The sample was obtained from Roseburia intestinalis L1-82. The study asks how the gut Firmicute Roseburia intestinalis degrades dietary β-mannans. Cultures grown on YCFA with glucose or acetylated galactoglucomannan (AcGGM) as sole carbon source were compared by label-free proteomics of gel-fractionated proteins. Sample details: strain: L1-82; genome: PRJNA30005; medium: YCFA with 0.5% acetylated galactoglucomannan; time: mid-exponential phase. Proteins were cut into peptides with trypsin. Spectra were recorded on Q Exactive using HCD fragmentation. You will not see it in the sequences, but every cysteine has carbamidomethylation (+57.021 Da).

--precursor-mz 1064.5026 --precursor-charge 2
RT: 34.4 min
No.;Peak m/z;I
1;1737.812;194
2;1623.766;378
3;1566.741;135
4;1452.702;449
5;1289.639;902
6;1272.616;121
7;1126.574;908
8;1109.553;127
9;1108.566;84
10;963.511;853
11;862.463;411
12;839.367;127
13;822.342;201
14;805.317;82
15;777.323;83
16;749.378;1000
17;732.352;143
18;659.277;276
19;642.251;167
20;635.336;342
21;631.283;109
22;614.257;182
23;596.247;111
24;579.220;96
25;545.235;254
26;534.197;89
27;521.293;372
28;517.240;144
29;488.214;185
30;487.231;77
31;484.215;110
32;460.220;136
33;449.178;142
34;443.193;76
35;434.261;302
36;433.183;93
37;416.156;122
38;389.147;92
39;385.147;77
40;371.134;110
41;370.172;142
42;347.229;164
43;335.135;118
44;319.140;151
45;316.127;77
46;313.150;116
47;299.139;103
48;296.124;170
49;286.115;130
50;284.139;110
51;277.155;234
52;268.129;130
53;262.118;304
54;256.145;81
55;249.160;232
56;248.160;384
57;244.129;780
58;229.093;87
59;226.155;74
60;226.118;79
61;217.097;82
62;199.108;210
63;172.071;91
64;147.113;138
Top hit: SGVFNGNYYYTINNSSVTK
Match confidence: 99%
Precursor mass error: -0.1 ppm; Share of listed intensity explained: 75%; Bond coverage: 16 of 18; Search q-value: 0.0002
Peak labels:
ion	m/z
y1	147.113
NG internal	172.071
b3-H2O	226.118
NN internal	229.093
b3	244.129
y2	248.160
FN internal	262.118
NGN internal	286.115
NNS internal	316.127
FNG internal	319.140
GNY internal	335.135
y3	347.229
FNGN internal	433.183
y4	434.261
NGNY internal	449.178
b5-H2O	487.231
b5-NH3	488.214
y5	521.293
b6-NH3	545.235
y6	635.336
b7-NH3	659.277
y7-NH3	732.352
y7	749.378
b8-NH3	822.342
b8	839.367
y8	862.463
y9	963.511
y10-H2O	1108.566
y10-NH3	1109.553
y10	1126.574
y11-NH3	1272.616
y11	1289.639
y12	1452.702
y13	1566.741
y14	1623.766
y15	1737.812